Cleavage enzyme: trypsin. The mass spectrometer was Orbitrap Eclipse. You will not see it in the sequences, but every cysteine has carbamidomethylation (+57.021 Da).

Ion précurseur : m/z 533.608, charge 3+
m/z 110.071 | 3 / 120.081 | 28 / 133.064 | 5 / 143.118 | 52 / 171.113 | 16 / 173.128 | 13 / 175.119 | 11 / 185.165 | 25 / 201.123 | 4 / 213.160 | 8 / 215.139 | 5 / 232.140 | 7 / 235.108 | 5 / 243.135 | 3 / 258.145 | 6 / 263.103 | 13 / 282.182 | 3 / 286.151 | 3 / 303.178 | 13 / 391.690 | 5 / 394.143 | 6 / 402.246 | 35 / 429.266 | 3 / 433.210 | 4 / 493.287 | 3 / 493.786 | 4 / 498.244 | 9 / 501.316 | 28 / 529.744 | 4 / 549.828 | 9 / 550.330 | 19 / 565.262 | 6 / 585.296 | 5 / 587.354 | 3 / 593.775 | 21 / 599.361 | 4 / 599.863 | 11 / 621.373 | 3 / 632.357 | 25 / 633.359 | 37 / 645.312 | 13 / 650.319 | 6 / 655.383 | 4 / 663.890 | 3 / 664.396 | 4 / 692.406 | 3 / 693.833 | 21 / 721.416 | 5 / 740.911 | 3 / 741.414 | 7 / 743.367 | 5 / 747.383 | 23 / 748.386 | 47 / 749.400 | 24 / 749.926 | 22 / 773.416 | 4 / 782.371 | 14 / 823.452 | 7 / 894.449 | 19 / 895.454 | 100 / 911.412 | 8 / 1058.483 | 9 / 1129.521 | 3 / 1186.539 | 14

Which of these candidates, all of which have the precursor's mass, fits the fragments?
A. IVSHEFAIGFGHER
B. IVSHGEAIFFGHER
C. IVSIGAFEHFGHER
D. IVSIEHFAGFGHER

The answer is IVSIGAFEHFGHER, option C. b and y ions matched: 7 for A, 7 for B, 16 for C and 9 for D.

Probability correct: 99%
Ion assignments: 110.071 immonium H | 120.081 immonium F | 175.119 y1 | 185.165 a2 | 213.160 b2 | 258.145 internal-SIG | 282.182 b3-H2O | 286.151 y2-H2O | 391.690 y6++ | 498.244 y4 | 529.744 y8++ | 565.262 y9++ | 593.775 y10++ | 645.312 y5 | 650.319 y11++ | 693.833 y12++ | 743.367 y13++ | 782.371 y6 | 911.412 y7 | 1058.483 y8 | 1129.521 y9 | 1186.539 y10
Likely also present: AVFDMVVAGR [z=2] - 171.113 b2 | 232.140 y2 | 303.178 y3 | 402.246 y4 | 433.210 b4 | 501.316 y5 | 632.357 y6 | 747.383 y7 | 894.449 y8